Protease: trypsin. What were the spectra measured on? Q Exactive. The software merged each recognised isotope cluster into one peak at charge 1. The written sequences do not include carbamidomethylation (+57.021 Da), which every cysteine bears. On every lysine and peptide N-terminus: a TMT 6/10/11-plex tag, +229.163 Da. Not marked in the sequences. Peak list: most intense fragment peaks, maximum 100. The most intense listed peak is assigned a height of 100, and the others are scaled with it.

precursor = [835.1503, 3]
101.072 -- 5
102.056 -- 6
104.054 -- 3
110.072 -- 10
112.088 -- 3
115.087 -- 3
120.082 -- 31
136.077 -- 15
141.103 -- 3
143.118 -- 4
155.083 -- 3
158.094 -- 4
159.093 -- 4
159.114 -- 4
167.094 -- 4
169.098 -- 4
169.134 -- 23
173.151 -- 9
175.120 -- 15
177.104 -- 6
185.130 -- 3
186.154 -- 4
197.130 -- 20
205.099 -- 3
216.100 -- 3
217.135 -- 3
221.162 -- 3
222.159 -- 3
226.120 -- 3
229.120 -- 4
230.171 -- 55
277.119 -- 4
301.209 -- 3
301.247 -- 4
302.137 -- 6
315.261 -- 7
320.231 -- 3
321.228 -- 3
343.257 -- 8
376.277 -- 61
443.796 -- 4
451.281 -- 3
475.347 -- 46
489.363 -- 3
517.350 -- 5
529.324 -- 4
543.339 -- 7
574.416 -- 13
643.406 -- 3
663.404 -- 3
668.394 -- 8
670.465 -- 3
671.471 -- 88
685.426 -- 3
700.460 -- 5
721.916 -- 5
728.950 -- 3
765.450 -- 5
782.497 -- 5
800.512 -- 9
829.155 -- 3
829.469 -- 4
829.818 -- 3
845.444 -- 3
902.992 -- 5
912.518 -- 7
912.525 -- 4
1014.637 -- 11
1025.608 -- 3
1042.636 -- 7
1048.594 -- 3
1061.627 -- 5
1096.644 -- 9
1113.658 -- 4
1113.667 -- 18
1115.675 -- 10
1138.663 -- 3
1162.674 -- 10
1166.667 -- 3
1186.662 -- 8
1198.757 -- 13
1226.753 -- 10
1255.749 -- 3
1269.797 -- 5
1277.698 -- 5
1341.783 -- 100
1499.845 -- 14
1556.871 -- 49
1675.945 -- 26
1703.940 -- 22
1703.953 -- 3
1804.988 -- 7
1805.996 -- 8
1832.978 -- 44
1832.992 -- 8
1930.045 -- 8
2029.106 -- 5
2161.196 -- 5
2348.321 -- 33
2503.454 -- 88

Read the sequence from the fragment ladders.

The precursor, m/z 835.1503 with charge state 3+, has neutral mass 2502.429 Da.

y ions in order from the C-terminus, measured from water plus a proton (19.018):
y1 376.277: +357.259 = K(+229.16)
y2 475.347: +99.070 = V
y3 574.416: +99.069 = V
y4 671.471: +97.055 = P
y5 800.512: +129.041 = E
y? 1061.627: +261.115 = maybe F + N; order not shown
y? 1162.674: +101.047 = T
y? 1277.698: +115.024 = D
y? 2161.196: +883.498 = a gap (residues unknown)
Delta mass, final y ion to intact peptide (MH+): 342.24 = L/I with the terminal +229.16

b fragments, read from the N-terminus, starting with one proton (1.007):
b1 343.257: +342.250 = L/I with the terminal +229.16
b? 529.324: +186.067 = maybe W, or A + D, or E + G; order not shown
b? 685.426: +156.102 = R
b? 1042.636: +357.210 = a gap (residues unknown)
b? 1113.658: +71.022 = A
b? 1226.753: +113.095 = L/I
b? 1341.783: +115.030 = D
b? 1499.845: +158.062 = maybe A + S, or G + T; order not shown
b? 1556.871: +57.026 = G
b? 1703.940: +147.069 = F
b? 1832.978: +129.038 = E
b? 1930.045: +97.067 = P
b? 2029.106: +99.061 = V
End of the b ladder to MH+ - H2O: 456.32 = maybe K(+229.16) + V; order not shown

Joining the ladders at b 1499.845 and y 1061.627: 57.03 = G

Partial sequence: L[186.067]R[357.210]ALDTGGFEPVVK. Mass does not tell L from I, so L stands for either.

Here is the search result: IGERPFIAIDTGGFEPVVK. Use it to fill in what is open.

186.067 = GE (calculated 186.064)
357.210 = PFI (calculated 357.205)
The whole peptide comes to 2502.425 Da, against 2502.429 measured.

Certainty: secure, 99%
Fragment matches: 102.056 is imm. E, 112.088 is imm. R-NH3, 120.082 is imm. F, 169.134 is PV-CO internal, 177.104 is GF-CO internal, 185.130 is IA internal, 197.130 is PV internal, 205.099 is GF internal, 216.100 is TGG internal, 229.120 is ID internal, 230.171 is whole tag, 277.119 is FE internal, 315.261 is a1, 343.257 is b1, 376.277 is y1, 475.347 is y2, 529.324 is b3, 574.416 is y3, 668.394 is b4-NH3, 671.471 is y4, 685.426 is b4, 721.916 is b11^2+, 765.450 is b5-NH3, 782.497 is y5-H2O, 800.512 is y5, 829.155 is precursor-H2O^3+, 829.469 is precursor-NH3^3+, 912.518 is b6-NH3, 1014.637 is a7, 1025.608 is b7-NH3, 1042.636 is b7, 1061.627 is y8, 1096.644 is b8-NH3, 1113.658 is b8, 1162.674 is y9, 1198.757 is a9, 1226.753 is b9, 1277.698 is y10, 1341.783 is b10, 1499.845 is b12, 1556.871 is b13, 1675.945 is a14, 1703.940 is b14, 1703.953 is y14-H2O, 1804.988 is a15, 1805.996 is a15 isotope, 1832.978 is b15, 1930.045 is b16, 2029.106 is b17, 2161.196 is y18, 2503.454 is precursor